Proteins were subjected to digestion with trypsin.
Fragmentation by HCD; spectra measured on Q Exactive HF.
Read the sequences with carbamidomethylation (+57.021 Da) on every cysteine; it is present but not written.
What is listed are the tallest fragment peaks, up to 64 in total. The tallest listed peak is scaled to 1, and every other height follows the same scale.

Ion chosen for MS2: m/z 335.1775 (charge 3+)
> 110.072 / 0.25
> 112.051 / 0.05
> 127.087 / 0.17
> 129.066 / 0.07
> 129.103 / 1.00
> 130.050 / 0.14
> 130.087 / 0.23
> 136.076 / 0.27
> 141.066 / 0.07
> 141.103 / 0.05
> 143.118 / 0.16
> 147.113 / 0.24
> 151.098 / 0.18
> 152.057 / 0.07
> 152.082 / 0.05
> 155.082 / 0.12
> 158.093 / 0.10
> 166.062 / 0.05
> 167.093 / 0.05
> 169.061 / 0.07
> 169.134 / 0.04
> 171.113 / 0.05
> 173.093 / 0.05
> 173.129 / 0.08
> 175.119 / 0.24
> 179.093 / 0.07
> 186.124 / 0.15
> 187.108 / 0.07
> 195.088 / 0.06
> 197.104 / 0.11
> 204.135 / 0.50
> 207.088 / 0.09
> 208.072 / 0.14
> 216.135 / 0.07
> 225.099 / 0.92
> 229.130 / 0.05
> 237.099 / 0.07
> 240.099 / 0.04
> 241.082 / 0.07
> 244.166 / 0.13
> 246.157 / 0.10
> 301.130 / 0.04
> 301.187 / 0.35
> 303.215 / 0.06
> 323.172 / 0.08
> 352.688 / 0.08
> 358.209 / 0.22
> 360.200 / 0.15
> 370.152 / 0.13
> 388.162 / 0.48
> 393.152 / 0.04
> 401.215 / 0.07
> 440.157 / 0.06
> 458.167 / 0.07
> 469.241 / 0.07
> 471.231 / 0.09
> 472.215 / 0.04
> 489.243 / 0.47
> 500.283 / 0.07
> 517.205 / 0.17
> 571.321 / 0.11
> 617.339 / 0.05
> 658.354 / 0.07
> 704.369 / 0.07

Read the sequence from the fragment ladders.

The precursor at m/z 335.1775 with charge 3+ has a neutral mass of 1002.511 Da.

Beginning at water plus a proton (19.018), read the y ions from the C-terminus:
y1 175.119: +156.101 = R
y2 246.157: +71.038 = A
y3 360.200: +114.043 = N
y4 489.243: +129.043 = E
y5 617.339: +128.096 = K
y6 704.369: +87.030 = S
The gap from the last y ion to the whole peptide (MH+) is 299.15, which corresponds to a gap (could be L/I + W, in either order)

These singly charged ions give only part of the sequence: (299.15 Da)SKENAR.

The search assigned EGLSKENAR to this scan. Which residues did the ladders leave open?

EGL accounts for the 299.15 gap (calc. 299.148).
Whole peptide: calculated 1002.509 Da, measured 1002.511.

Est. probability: 99%
Identified fragments:
y1-NH3	158.093
b2-H2O	169.061
y1	175.119
y2-NH3	229.130
y2	246.157
y6++	352.688
y3	360.200
y4-H2O	471.231
y4-NH3	472.215
y4	489.243
y5	617.339
y6	704.369
Probable second peptide in the scan: SHYEEGPGK/3 at m/z 335.16, with y1 147.113, y2 204.135, b2 225.099, y3 301.187, y4 358.209, b3 388.162, b4 517.205